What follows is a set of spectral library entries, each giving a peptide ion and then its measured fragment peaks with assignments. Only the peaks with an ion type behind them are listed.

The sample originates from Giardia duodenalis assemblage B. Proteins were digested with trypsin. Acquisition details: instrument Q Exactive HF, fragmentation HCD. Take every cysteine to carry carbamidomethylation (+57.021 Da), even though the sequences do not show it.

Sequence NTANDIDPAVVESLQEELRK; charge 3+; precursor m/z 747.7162
169.097	21	internal-PA
173.092	5	internal-TA
186.087	6	internal-AN
188.103	55	a2
198.087	21	b2-H2O
199.071	12	b2-NH3
201.123	9	internal-SL
213.087	5	internal-DP
216.098	100	b2
229.118	9	internal-DI
230.077	24	internal-ND
268.166	26	internal-PAV
269.124	16	b3-H2O
270.108	5	b3-NH3
284.124	27	internal-DPA
287.136	14	b3
301.114	24	internal-AND
303.213	5	y2
343.160	11	internal-NDI
367.233	7	internal-PAVV
383.193	19	internal-DPAV
416.297	9	y3
458.188	7	internal-NDID
496.276	8	internal-PAVVE
516.210	5	b5
545.338	11	y4
674.380	11	y5
749.416	44	y13^2+
802.444	24	y6
806.932	14	y14^2+
863.471	7	y15^2+
915.519	13	y7
978.013	8	y17^2+
1002.555	34	y8
1131.599	48	y9
1230.667	71	y10
1329.743	19	y11
1400.757	6	y12
1497.827	46	y13
1612.826	15	y14
Est. probability: 0.99

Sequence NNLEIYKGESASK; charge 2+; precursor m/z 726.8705
102.055	5	immonium E
129.102	33	y1-H2O
130.086	10	y1-NH3
136.076	26	immonium Y
147.113	27	y1
201.099	5	a2
212.066	22	b2-NH3
215.139	10	internal-LE-CO
216.136	4	y2-H2O
228.134	6	internal-NL
229.093	100	b2
234.145	19	y2
243.135	10	internal-LE
305.183	5	y3
314.183	5	a3
325.150	14	b3-NH3
342.177	45	b3
392.214	15	y4
454.193	12	b4-NH3
471.220	26	b4
578.276	32	y6
584.305	6	b5
612.826	11	y11^2+
669.845	5	y12^2+
706.376	20	y7
718.355	16	prec-NH3^2+
869.436	44	y8
982.519	33	y9
1061.526	5	b9
1111.561	44	y10
1224.638	12	y11
Est. probability: 0.99

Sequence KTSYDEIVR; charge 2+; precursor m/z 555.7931
84.045	3	immonium E-H2O
84.081	100	immonium K-NH3
86.097	13	immonium L/I
101.108	10	a1
102.056	2	immonium E
136.076	9	immonium Y
175.119	20	y1
189.087	2	internal-TS
212.139	6	b2-H2O
213.123	3	b2-NH3
223.109	3	internal-SY-CO
230.150	9	b2
251.102	3	internal-SY
257.161	3	y2-NH3
274.187	2	y2
387.273	5	y3
516.314	14	y4
546.790	9	prec-H2O^2+
547.282	10	prec-NH3^2+
631.342	9	y5
794.405	9	y6
863.423	4	y7-H2O
881.435	41	y7
964.468	7	y8-H2O
982.484	42	y8
Est. probability: 0.99